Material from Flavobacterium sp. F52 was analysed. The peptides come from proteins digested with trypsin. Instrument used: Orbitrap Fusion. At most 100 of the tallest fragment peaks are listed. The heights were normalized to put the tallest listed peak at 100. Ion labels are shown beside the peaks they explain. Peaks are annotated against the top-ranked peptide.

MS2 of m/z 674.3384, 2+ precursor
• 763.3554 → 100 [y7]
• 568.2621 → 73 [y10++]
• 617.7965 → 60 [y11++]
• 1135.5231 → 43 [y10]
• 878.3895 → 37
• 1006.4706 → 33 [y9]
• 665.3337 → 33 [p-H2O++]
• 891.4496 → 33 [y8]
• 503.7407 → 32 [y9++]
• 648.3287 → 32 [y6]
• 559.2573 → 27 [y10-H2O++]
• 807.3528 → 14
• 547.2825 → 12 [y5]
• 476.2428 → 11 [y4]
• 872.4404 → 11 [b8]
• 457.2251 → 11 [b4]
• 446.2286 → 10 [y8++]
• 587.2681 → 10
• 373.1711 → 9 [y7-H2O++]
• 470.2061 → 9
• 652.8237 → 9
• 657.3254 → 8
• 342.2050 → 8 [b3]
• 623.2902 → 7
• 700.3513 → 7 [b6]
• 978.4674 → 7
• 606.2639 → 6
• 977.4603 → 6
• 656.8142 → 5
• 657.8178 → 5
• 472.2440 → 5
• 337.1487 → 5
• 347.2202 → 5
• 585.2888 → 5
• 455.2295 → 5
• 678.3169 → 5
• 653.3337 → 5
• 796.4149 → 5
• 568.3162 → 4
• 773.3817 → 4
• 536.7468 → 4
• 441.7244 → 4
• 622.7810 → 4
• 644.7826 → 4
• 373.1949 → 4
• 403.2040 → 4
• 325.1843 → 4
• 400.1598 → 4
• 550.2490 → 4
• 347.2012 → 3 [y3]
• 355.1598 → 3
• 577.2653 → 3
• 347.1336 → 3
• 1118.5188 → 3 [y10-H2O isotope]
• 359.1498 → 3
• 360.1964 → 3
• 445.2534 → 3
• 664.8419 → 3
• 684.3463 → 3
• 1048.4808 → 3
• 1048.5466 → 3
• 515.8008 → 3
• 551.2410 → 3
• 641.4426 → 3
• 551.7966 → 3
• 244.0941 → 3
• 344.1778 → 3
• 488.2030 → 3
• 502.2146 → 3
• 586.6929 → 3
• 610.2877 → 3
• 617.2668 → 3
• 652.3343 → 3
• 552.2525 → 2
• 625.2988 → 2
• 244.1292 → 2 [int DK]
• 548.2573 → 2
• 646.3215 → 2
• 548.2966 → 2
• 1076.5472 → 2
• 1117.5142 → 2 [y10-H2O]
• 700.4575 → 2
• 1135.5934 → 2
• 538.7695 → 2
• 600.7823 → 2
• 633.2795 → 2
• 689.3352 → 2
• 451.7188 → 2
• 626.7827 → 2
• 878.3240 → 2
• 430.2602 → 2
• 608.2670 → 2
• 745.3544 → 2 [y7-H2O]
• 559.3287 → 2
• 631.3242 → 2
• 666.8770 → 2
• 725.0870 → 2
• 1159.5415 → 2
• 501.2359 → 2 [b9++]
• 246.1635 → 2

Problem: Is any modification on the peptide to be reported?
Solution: None to report.

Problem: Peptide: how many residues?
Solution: 12 residues in total.

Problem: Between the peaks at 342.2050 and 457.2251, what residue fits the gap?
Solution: The gap amounts to 115.0201; the matching residue is aspartate (D) at residue mass 115.0269.

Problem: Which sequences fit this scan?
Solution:
#1 LVEDKDTAETAR (confidence 99%)

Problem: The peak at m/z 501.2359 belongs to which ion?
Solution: m/z 501.2359: b9++, the first 9 residues (LVEDKDTAE), charge 2+.